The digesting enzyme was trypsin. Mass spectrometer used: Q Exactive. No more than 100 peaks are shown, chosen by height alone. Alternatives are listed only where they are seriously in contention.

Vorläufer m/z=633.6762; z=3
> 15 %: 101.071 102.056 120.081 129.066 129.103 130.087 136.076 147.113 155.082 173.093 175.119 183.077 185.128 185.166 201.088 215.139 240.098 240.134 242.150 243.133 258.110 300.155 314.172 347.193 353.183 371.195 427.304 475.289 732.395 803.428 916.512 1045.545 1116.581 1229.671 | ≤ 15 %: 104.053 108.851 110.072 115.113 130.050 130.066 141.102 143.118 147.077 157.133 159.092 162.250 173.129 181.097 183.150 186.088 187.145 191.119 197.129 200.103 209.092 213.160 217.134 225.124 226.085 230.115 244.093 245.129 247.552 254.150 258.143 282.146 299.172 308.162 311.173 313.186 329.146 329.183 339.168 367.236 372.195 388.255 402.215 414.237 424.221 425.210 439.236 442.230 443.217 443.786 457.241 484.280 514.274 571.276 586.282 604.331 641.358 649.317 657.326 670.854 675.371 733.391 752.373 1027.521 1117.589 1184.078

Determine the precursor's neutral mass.
The calculation (m/z − 1.00728) × 3 returns 1898.007 Da.

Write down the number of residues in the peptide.
Number of residues: 18.

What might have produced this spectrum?
EAVIEQLAEIAGAEKAEK [99%]

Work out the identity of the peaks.
imm. Q: 101.071
a1: 102.056
int. AG: 129.066
y1-H2O: 129.103
y2-NH3 2+: 130.066
y1-NH3: 130.087
y1: 147.113
int. LA-CO: 157.133
a2: 173.093
b2-H2O: 183.077
int. LA: 185.128
int. VI-CO: 185.166
int. AGA: 200.103
b2: 201.088
int. VI: 213.160
int. IE-CO: 215.139
int. IE-H2O: 225.124
int. EQ-CO: 230.115
int. EQ-H2O: 240.098
int. QL: 242.150
int. IE: 243.133
int. EQ: 258.110
y2-H2O: 258.143
b3-H2O: 282.146
b3: 300.155
int. QLA: 313.186
int. LAE: 314.172
int. AGAE: 329.146
y3-H2O: 329.183
y3: 347.193
int. IEQ-H2O: 353.183
int. IEQ: 371.195
int. IEQ isotope: 372.195
y8 2+: 402.215
int. EQLA: 442.230
y4: 475.289
int. IEQL: 484.280
y10-H2O 2+: 514.274
y5: 604.331
y13-NH3 2+: 670.854
y6: 675.371
y7: 732.395
y8: 803.428
y9: 916.512
y10: 1045.545
y11: 1116.581
y11 isotope: 1117.589
y12: 1229.671

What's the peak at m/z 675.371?
The annotation at m/z 675.371 is y6, which stands for the last 6 residues (AEKAEK), charge 1+.